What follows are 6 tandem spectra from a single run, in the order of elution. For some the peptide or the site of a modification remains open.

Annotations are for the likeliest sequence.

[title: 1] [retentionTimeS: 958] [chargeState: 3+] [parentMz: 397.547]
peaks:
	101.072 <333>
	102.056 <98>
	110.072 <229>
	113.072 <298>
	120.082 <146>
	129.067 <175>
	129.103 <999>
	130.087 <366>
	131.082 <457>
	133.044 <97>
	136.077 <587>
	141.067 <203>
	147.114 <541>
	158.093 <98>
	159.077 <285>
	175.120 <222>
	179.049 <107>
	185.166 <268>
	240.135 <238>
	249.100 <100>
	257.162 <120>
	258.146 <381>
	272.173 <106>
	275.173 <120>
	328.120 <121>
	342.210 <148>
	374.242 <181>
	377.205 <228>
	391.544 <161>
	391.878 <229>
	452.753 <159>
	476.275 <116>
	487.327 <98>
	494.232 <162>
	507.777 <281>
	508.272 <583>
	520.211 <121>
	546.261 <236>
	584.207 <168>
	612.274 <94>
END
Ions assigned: 147.114 [y1+] | 275.173 [y2+] | 374.242 [y3+] | 487.327 [y4+] | 452.753 [y7++] | 159.077 [b2+] | 129.103 [y1-H2O+] | 130.087 [y1-NH3+] | 257.162 [y2-H2O+] | 258.146 [y2-NH3+] | 507.777 [y8-H2O++] | 508.272 [y8-NH3++] | 141.067 [b2-H2O+] | 131.082 [a2+] | 391.544 [prec-H2O+++] | 101.072 [immonium Q] | 102.056 [immonium E] | 133.044 [immonium C(cam)] | 391.878 [prec-H2O+++ isotope]
Sequence: GTQC(cam)EKIVQK
Confidence: 99%
Lower-ranked matches: none found
Modified residues: carbamidomethylation on C4

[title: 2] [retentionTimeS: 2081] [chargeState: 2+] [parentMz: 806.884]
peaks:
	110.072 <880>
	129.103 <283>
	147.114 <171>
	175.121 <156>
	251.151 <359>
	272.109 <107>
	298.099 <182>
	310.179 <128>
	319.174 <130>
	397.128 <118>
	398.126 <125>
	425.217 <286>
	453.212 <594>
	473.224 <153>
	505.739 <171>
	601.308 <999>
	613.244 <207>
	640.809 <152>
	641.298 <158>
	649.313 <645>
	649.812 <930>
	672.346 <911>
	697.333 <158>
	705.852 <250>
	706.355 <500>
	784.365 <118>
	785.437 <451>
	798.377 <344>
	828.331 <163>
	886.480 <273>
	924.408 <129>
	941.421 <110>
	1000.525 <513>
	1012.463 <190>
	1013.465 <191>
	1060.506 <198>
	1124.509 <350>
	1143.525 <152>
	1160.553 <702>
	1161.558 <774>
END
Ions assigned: 175.121 [y1+] | 319.174 [y3+] | 601.308 [y6+] | 672.346 [y7+] | 785.437 [y8+] | 886.480 [y9+] | 1000.525 [y10+] | 1160.553 [y11+] | 649.313 [y12++] | 705.852 [y13++] | 453.212 [b4+] | 613.244 [b5+] | 828.331 [b7+] | 941.421 [b8+] | 1012.463 [b9+] | 1143.525 [y11-NH3+] | 697.333 [y13-NH3++] | 425.217 [a4+] | 798.377 [prec-NH3++] | 251.151 [internal IH] | 298.099 [internal HC(cam)] | 110.072 [immonium H] | 649.812 [y12++ isotope] | 1013.465 [b9+ isotope] | 1161.558 [y11+ isotope]
Sequence: SN(deam)IHC(cam)NTIAPNAGSR
Confidence: 99%
Lower-ranked matches: none found
Modified residues: deamidation on N2 and carbamidomethylation on C5

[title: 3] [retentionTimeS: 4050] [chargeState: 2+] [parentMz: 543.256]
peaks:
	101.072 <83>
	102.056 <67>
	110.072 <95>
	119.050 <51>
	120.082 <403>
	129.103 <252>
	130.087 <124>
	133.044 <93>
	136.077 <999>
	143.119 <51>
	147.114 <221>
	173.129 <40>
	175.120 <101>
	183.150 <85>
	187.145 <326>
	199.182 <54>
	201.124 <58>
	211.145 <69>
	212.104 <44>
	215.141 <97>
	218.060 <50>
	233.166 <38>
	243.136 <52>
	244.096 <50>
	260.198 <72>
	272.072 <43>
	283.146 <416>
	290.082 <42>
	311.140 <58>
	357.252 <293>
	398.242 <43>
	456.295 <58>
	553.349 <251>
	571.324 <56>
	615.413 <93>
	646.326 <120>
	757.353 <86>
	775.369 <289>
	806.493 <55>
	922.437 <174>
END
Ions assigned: 147.114 [y1+] | 260.198 [y2+] | 357.252 [y3+] | 646.326 [y5+] | 775.369 [y6+] | 922.437 [y7+] | 311.140 [b2+] | 129.103 [y1-H2O+] | 130.087 [y1-NH3+] | 757.353 [y6-H2O+] | 283.146 [a2+] | 183.150 [internal PL-CO] | 211.145 [internal PL] | 290.082 [internal Q(deam)C(cam)] | 102.056 [immonium E] | 120.082 [immonium F] | 133.044 [immonium C(cam)] | 136.077 [immonium Y]
Sequence: YFQ(deam)C(cam)EPLK
Confidence: 99%
Lower-ranked matches: none found
Modified residues: deamidation on Q3 and carbamidomethylation on C4

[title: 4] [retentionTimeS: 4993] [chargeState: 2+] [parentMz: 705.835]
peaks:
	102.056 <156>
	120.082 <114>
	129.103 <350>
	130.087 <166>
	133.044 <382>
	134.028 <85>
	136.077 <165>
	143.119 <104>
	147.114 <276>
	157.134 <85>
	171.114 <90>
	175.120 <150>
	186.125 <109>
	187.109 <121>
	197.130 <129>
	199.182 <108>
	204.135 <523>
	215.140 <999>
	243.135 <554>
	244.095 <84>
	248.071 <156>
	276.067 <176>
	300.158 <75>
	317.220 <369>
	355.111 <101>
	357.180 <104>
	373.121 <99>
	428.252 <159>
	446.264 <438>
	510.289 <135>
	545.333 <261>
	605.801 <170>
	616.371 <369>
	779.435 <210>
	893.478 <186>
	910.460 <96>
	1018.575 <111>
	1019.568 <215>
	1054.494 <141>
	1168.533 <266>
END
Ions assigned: 147.114 [y1+] | 204.135 [y2+] | 317.220 [y3+] | 446.264 [y4+] | 545.333 [y5+] | 616.371 [y6+] | 779.435 [y7+] | 1054.494 [y9+] | 1168.533 [y10+] | 243.135 [b2+] | 357.180 [b3+] | 129.103 [y1-H2O+] | 130.087 [y1-NH3+] | 186.125 [y2-H2O+] | 187.109 [y2-NH3+] | 428.252 [y4-H2O+] | 215.140 [a2+] | 143.119 [internal AV-CO] | 171.114 [internal AV] | 244.095 [internal EN] | 248.071 [internal C(cam)N(deam)-CO] | 276.067 [internal C(cam)N(deam)] | 300.158 [internal AVE] | 102.056 [immonium E] | 133.044 [immonium C(cam)] | 136.077 [immonium Y]
Sequence: LENC(cam)N(deam)YAVELGK
Confidence: 70%
Lower-ranked matches: IENC(cam)N(deam)YAVELGK 30%
Mass alone cannot separate the I and L versions.

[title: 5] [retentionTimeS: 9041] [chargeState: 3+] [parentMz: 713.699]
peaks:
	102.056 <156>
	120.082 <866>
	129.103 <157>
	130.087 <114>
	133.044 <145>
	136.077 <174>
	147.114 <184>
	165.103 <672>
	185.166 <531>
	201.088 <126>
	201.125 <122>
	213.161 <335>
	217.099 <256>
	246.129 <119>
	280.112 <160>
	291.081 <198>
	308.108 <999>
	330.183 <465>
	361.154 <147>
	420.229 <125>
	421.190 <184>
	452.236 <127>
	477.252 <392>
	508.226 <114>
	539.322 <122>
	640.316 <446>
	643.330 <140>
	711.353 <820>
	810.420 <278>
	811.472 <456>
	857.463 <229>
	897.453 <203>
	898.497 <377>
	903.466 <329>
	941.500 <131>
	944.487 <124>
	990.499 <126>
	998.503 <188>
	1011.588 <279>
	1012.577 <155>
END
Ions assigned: 147.114 [y1+] | 420.229 [y3+] | 477.252 [y4+] | 640.316 [y5+] | 711.353 [y6+] | 810.420 [y7+] | 897.453 [y8+] | 998.503 [y9+] | 213.161 [b2+] | 643.330 [b6+] | 941.500 [b9+] | 129.103 [y1-H2O+] | 130.087 [y1-NH3+] | 185.166 [a2+] | 102.056 [immonium E] | 133.044 [immonium C(cam)] | 136.077 [immonium Y]
Sequence: VLTAEELNAAQ(deam)TSVAYGC(cam)IK
Confidence: 85%
Lower-ranked matches: VLTAEELN(deam)AAQTSVAYGC(cam)IK 10%
The peaks do not settle the modification site.
Modified residues: deamidation on Q11 and carbamidomethylation on C18

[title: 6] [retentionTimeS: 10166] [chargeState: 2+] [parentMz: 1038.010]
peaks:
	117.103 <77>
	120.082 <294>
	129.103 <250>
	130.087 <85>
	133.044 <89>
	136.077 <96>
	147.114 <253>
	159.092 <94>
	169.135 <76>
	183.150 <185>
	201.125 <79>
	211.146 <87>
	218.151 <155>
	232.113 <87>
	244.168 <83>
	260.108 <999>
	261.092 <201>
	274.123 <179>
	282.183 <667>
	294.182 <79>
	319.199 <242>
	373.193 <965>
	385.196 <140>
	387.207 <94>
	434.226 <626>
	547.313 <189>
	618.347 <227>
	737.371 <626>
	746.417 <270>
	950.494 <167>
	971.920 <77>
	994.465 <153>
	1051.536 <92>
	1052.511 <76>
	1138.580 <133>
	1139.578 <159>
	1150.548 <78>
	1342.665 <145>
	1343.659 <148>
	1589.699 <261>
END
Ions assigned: 147.114 [y1+] | 218.151 [y2+] | 319.199 [y3+] | 434.226 [y4+] | 547.313 [y5+] | 618.347 [y6+] | 746.417 [y8+] | 950.494 [y10+] | 1051.536 [y11+] | 1138.580 [y12+] | 1342.665 [y14+] | 260.108 [b2+] | 373.193 [b3+] | 129.103 [y1-H2O+] | 130.087 [y1-NH3+] | 201.125 [y2-NH3+] | 232.113 [a2+] | 274.123 [internal C(cam)L] | 387.207 [internal C(cam)LI] | 120.082 [immonium F] | 133.044 [immonium C(cam)] | 1139.578 [y12+ isotope] | 1343.659 [y14+ isotope]
Sequence: VC(cam)LISC(cam)GFSTGFGAAIN(deam)TAK
Confidence: 99%
Lower-ranked matches: none found
Modified residues: carbamidomethylation on C2, carbamidomethylation on C6 and deamidation on N17

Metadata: Organism: Homo sapiens. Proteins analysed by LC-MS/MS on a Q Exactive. Conditions of this sample: method: Q Exactive, LC-MS/MS. The peptides come from proteins digested with trypsin. Fragmentation: HCD.